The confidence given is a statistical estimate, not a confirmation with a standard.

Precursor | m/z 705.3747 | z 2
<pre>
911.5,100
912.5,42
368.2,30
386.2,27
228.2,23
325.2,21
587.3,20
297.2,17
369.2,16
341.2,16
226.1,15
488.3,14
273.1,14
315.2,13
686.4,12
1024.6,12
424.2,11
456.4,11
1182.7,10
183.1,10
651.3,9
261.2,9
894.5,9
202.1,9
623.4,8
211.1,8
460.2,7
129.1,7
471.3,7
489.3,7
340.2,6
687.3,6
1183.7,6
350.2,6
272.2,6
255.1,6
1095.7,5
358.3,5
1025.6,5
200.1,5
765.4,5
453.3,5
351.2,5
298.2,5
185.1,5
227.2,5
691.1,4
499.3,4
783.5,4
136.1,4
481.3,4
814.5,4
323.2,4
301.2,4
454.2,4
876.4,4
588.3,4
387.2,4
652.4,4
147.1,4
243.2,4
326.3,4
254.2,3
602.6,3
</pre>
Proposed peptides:
1. LNSAIPQVYYNK	99%
Modified residues: none
Calculated mass: 1408.7351 Da
Precursor error: -0.2 ppm
Matched intensity: 65%
Backbone bonds with an ion: 10 of 11
Taxon: Ruminiclostridium cellulolyticum
Residues whose order the peaks leave open: L1-N2
Fragment matches: y7 = 911.5, y7 iso1 = 912.5, b4-H2O = 368.2, b4 = 386.2, b2 = 228.2, y4 = 587.3, b3-H2O = 297.2, b3 = 315.2, y5 = 686.4, y8 = 1024.6, y3 = 424.2, y7^2 = 456.4, y10 = 1182.7, y2 = 261.2, y7-NH3 = 894.5, b2-NH3 = 211.1, y1-H2O = 129.1, a5 = 471.3, y5 iso1 = 687.3, y10 iso1 = 1183.7, y9 = 1095.7, a4 = 358.3, y8 iso1 = 1025.6, a2 = 200.1, b5 = 499.3, imm Y = 136.1, b5-H2O = 481.3, y6 = 814.5, y4 iso1 = 588.3, b4 iso1 = 387.2, y1 = 147.1, y2-H2O = 243.2

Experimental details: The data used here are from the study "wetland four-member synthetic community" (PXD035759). Sample details: organism: Ruminiclostridium cellulolyticum + Desulfovibrio vulgaris + Methanospirillum hungatei + Methanosaeta concilii; strain: H10 + Hildenborough + JF-1 + GP6; material: cells (quad-culture cell pellet); medium: modified VM medium with 10 g/L cellulose. The proteins had been digested by trypsin. Tandem mass spectra were obtained on LTQ Orbitrap Elite by means of HCD fragmentation. Fragment tolerance: 0.5 m/z.